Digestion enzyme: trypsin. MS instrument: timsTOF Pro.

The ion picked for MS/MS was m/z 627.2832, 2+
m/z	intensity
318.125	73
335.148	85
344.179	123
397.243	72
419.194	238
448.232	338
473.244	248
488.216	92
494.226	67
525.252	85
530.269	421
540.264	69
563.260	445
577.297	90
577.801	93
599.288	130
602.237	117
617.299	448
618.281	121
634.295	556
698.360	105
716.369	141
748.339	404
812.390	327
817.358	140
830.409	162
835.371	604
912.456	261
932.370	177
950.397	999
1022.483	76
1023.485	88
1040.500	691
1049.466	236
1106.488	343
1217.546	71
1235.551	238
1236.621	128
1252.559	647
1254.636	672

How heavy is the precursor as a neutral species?
1252.552 Da [(m/z − 1.00728) × 2].

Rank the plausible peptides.
FGVDSNADIC[+57.0215]R
Chance of being right: 0.99

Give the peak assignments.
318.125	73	y2-NH3
335.148	85	y2
344.179	123	none
397.243	72	none
419.194	238	b4
448.232	338	y3
473.244	248	none
488.216	92	b5-H2O
494.226	67	none
525.252	85	none
530.269	421	none
540.264	69	none
563.260	445	y4
577.297	90	none
577.801	93	none
599.288	130	none
602.237	117	none
617.299	448	none
618.281	121	parent-H2O++
634.295	556	y5
698.360	105	none
716.369	141	none
748.339	404	y6
812.390	327	none
817.358	140	y7-H2O
830.409	162	none
835.371	604	y7
912.456	261	none
932.370	177	none
950.397	999	y8
1022.483	76	none
1023.485	88	none
1040.500	691	none
1049.466	236	y9
1106.488	343	y10
1217.546	71	none
1235.551	238	none
1236.621	128	none
1252.559	647	none
1254.636	672	none